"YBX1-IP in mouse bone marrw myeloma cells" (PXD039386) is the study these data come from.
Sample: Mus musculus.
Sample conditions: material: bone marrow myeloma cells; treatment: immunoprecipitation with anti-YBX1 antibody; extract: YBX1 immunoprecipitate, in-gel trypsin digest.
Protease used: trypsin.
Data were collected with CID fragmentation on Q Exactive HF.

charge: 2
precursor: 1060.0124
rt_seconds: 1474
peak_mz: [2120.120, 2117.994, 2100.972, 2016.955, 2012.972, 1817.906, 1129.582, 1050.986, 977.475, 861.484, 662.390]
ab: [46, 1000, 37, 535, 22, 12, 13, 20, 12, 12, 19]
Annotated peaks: 1050.986 precursor-H2O 2+, 662.390 y6, 861.484 y8
Sequence: HYSPEDELSAEAQPIAAYK
Match probability: 60%
Runners-up: other, probability 40%